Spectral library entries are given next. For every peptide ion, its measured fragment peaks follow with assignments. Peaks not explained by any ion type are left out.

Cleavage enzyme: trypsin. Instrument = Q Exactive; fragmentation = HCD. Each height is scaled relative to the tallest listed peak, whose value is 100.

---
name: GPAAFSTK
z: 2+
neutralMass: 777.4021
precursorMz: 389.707
data:
- [60.0451, 16, "imm S"]
- [70.0657, 68, "imm P"]
- [74.0605, 10, "imm T"]
- [84.0812, 19, "imm K-NH3"]
- [120.0804, 10, "imm F"]
- [127.0862, 100, "a2"]
- [129.1018, 24, "y1-H2O"]
- [130.0856, 12, "y1-NH3"]
- [141.1013, 4, "PA-CO internal"]
- [147.1122, 32, "y1"]
- [155.0808, 62, "b2"]
- [169.0968, 3, "PA internal"]
- [198.1235, 3, "a3"]
- [226.1179, 23, "b3"]
- [248.1595, 12, "y2"]
- [269.1593, 8, "a4"]
- [297.1541, 3, "b4"]
- [335.1886, 14, "y3"]
- [361.1963, 49, "y7^2"]
- [381.1968, 6, "parent-NH3^2"]
- [482.2592, 21, "y4"]
- [553.2955, 33, "y5"]
- [606.3221, 3, "y6-H2O"]
- [624.3323, 69, "y6"]
Confidence: 99%

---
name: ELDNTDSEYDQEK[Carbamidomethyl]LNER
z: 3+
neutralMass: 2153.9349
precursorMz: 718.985
data:
- [175.1184, 30, "y1"]
- [215.1381, 92, "a2"]
- [225.1223, 38, "b2-H2O"]
- [230.0762, 19, "DN internal"]
- [243.1330, 17, "b2"]
- [340.1479, 21, "b3-H2O"]
- [418.2022, 31, "y3"]
- [478.7399, 13, "y7-NH3^2"]
- [531.2874, 34, "y4"]
- [544.7676, 20, "y8^2"]
- [555.2418, 24, "b5-H2O"]
- [626.2993, 49, "y9^2"]
- [690.8198, 27, "y10^2"]
- [713.3085, 12, "parent-NH3^3"]
- [716.4025, 27, "y5"]
- [725.8220, 13, "y11-NH3^2"]
- [734.3356, 100, "y11^2"]
- [782.8373, 15, "y12-H2O^2"]
- [791.8490, 95, "y12^2"]
- [833.3662, 20, "y13-H2O^2"]
- [842.3723, 64, "y13^2"]
- [845.4474, 22, "y6"]
- [890.3827, 12, "y14-H2O^2"]
- [890.8892, 26, "y14-NH3^2"]
- [899.3929, 29, "y14^2"]
- [947.8943, 16, "y15-H2O^2"]
- [948.3921, 28, "y15-NH3^2"]
- [956.9072, 71, "y15^2"]
- [1088.5293, 28, "y8"]
- [1251.5948, 21, "y9"]
Confidence: 90%